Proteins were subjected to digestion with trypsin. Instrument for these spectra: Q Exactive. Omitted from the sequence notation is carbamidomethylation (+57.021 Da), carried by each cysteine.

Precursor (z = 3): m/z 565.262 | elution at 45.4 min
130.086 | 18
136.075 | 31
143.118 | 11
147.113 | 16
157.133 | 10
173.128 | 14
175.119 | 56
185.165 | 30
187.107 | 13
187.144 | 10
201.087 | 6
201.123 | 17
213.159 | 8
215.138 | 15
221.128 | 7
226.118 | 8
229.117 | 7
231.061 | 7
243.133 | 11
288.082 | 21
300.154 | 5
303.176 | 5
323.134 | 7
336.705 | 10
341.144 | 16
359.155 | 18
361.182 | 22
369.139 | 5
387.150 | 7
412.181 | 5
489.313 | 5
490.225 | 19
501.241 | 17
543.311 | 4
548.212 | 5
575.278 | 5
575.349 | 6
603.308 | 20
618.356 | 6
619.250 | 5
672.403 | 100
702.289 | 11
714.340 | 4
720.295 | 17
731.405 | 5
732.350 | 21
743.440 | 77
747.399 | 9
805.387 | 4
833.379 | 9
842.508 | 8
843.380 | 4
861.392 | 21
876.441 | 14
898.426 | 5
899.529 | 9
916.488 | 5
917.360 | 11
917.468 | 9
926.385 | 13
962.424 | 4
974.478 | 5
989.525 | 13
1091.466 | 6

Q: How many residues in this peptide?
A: Residues: 14.

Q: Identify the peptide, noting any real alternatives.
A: ERM[Oxidation]N[Deamidated]ATLEELEGER
Confidence: highly likely

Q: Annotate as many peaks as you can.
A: 175.119 = y1 | 361.182 = y3 | 490.225 = y4 | 603.308 = y5 | 732.350 = y6 | 861.392 = y7 | 974.478 = y8 | 548.212 = b4 | 619.250 = b5 | 720.295 = b6 | 833.379 = b7 | 962.424 = b8 | 1091.466 = b9 | 714.340 = y6-18 | 843.380 = y7-18 | 702.289 = b6-18 | 898.426 = b8-64 | 805.387 = a7 | 300.154 = int(LEG)

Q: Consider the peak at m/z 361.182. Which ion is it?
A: m/z 361.182 = y3; the last 3 residues (GER), charge 1+.

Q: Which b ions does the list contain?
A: b4, b5, b6, b7, b8 and b9.

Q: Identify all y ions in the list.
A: y1, y3, y4, y5, y6, y7 and y8.